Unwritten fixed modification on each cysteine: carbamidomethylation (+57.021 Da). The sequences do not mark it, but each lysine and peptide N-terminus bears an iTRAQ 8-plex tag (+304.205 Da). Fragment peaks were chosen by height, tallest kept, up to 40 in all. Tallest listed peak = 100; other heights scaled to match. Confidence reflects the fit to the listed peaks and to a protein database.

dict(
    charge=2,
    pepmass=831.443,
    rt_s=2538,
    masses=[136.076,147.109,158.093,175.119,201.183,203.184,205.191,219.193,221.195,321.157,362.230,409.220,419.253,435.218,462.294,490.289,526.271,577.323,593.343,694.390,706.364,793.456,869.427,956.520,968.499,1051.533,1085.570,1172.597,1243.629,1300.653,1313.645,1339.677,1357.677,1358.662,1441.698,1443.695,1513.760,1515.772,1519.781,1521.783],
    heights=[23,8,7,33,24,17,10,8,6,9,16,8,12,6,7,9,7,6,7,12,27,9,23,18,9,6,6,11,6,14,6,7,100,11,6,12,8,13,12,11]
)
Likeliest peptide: GGASEYVTALAYR
Confidence: confident
Modified residues: only the fixed ones; Elemental formula: C67[13C]7H116N19[15N]O23; Theoretical neutral mass: 1660.8727 Da; Explained intensity: 50%
Assigned peaks: y1 = 175.12 | b5 = 706.36 | Y immonium = 136.08 | b6 = 869.43 | y8 = 956.52 | b1 = 362.23 | y12 = 1300.65 | y6 = 694.39 | b2 = 419.25 | y10 = 1172.60 | b3 = 490.29 | y7 = 793.46 | y2-NH3 = 321.16 | b7 = 968.50 | y3 = 409.22 | y1-NH3 = 158.09 | a3 = 462.29 | y5 = 593.34 | y9 = 1085.57 | y11 = 1243.63 | b8-H2O = 1051.53 | b4 = 577.32

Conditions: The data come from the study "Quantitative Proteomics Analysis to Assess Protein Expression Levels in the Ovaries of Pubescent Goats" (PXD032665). Sample organism: Capra hircus. Experimental condition: strain: Anhui white goat; material: ovary; itraq mix: prepubertal and pubertal ovaries. Digested with trypsin. Instrument: Q Exactive HF.